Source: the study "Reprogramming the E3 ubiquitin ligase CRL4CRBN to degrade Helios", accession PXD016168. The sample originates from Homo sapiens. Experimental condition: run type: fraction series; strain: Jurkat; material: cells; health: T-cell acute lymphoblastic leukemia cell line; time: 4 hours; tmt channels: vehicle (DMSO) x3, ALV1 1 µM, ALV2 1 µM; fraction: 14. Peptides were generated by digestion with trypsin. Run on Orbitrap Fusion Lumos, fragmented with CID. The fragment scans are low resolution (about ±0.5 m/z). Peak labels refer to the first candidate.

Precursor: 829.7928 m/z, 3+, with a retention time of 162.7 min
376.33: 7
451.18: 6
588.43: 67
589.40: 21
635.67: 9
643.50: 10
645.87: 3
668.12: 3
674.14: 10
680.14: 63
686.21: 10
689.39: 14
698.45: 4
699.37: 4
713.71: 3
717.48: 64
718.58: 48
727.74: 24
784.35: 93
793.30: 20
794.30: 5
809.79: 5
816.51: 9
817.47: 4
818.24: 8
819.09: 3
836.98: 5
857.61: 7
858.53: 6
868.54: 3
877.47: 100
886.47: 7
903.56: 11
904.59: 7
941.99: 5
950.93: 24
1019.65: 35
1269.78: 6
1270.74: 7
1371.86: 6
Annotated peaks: {"376.33": "y1", "588.43": "y3", "589.40": "y3 13C", "635.67": "b10++", "686.21": "b11++", "699.37": "y4-H2O", "717.48": "y4", "727.74": "b12-H2O++", "793.30": "b13++", "816.51": "y5", "817.47": "y5 13C", "857.61": "b6", "903.56": "y6", "904.59": "y6 13C", "950.93": "b16++", "1269.78": "b10"}
Proposed sequence: [+229.1629]-LLQEGSPSDITTLSVEPDK[+229.1629], probability 90%
Mass error: +1.8 ppm
Explained intensity: 39%
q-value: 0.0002
Protein match: Nuclear receptor coactivator 1 (NCOA1, Q15788)
Protein positions: 693-711
Residues whose order the peaks leave open: L1-S6, P7-I10, T12-L13, P17-D18